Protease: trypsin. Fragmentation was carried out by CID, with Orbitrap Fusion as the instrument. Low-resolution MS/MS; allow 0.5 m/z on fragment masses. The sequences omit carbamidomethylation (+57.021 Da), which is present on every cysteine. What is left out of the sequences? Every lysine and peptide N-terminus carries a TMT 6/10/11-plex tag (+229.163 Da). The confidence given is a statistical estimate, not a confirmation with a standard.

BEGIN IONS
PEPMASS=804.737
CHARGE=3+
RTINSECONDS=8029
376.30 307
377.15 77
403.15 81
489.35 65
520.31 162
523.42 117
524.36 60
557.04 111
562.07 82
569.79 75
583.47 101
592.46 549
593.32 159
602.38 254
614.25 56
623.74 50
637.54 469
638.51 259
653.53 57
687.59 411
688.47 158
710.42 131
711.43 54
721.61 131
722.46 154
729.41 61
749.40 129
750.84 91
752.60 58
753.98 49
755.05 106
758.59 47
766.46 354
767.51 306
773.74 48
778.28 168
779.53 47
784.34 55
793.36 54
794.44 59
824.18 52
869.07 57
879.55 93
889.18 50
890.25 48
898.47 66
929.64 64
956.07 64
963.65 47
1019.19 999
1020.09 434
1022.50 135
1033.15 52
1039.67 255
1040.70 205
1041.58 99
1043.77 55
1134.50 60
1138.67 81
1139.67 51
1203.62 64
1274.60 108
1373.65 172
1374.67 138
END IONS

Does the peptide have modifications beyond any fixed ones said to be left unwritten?
No modifications to list.

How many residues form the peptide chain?
17 amino acid residues.

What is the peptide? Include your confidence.
GIDVDAENCAVCIENFK - 99%

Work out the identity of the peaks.
376.30 [y1 +K], 523.42 [y2 +F], 637.54 [y3 +N], 766.46 [y4 +E], 879.55 [y5 +I], 1039.67 [y6 +C], 520.31 [y6++], 1138.67 [y7 +V], 569.79 [y7++], 729.41 [b5], 929.64 [b7 +AE], 1203.62 [b9 +NC], 602.38 [b9++], 1274.60 [b10 +A], 1373.65 [b11 +V], 687.59 [b11++], 824.18 [b13++ +CI], 1019.19 [b16++ +ENF], 749.40 [y4-NH3], 1022.50 [y6-NH3], 758.59 [b12-H2O++], 377.15 [y1 isotope], 638.51 [y3 isotope], 1040.70 [y6 isotope], 1139.67 [y7 isotope], 1374.67 [b11 isotope]